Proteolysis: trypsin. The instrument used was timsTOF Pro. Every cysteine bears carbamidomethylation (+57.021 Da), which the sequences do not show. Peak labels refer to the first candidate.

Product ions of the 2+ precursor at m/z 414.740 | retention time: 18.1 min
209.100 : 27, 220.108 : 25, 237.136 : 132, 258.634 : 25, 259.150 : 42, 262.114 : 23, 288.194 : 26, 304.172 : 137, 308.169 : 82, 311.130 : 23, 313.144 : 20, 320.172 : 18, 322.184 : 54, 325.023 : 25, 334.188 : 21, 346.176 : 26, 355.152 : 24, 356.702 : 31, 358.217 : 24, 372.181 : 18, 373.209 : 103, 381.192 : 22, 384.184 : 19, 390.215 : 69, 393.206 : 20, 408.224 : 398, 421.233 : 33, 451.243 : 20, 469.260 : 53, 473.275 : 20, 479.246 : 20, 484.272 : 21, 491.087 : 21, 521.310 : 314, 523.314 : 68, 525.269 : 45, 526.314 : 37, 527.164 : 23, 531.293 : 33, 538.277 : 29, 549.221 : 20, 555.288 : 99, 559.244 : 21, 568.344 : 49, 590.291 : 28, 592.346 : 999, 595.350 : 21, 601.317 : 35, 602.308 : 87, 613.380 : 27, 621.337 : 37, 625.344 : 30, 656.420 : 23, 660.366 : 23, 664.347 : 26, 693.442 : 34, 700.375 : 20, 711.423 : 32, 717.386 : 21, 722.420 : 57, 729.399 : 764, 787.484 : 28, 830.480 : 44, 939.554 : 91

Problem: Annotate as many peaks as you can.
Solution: 237.136 = b2; 304.172 = b6-18^2; 308.169 = b3; 390.215 = y4-18; 408.224 = y4; 521.310 = y5; 592.346 = y6; 625.344 = b6; 664.347 = b7-18; 729.399 = y7

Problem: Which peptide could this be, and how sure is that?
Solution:
#1 VHAIFGGK, almost certain

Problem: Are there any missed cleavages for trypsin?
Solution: No, none.

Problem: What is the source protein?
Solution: Hydrogenase (BKM63_22915, A0A1J7CJ95), residues 204 to 211.

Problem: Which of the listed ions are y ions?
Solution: y4, y5, y6 and y7.

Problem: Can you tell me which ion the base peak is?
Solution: The m/z 592.346 peak is y6, meaning the last 6 residues (AIFGGK), charge 1+.